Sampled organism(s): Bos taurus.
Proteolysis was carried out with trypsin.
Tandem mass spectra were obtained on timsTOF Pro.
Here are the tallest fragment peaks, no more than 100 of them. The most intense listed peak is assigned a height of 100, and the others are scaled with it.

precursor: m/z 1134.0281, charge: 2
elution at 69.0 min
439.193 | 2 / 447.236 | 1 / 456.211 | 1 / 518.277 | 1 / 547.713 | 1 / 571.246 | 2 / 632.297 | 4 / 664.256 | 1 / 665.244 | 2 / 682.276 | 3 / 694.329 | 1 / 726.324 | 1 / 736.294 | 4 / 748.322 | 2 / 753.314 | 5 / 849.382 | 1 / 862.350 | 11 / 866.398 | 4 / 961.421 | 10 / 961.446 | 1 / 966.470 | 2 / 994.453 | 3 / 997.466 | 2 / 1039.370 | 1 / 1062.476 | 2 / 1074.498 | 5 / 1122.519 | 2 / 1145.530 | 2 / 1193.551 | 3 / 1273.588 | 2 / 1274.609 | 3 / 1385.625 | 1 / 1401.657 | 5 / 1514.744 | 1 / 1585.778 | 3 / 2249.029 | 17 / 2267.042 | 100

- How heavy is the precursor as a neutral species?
  The expression (m/z − 1.00728) × 2 evaluates to 2266.042 Da.

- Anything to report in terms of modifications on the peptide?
  No.

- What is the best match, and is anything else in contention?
  1. QFYDQALQQAIVDDDANNAK (secure, 99%)

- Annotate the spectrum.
  y6 632.297
y8 862.350
y9 961.421
y10 1074.498
y11 1145.530
y12 1273.588
y13 1401.657
y14 1514.744
y15 1585.778
b3 439.193
b5 682.276
b6 753.314
b7 866.398
b8 994.453
b9 1122.519
b10 1193.551
b5-H2O 664.256
b5-NH3 665.244
b6-NH3 736.294
b7-NH3 849.382
p 2267.042

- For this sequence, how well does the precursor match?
  The error is -3.8 ppm relative to the theoretical m/z of 1134.0324.

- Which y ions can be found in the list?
  y6, y8, y9, y10, y11, y12, y13, y14 and y15.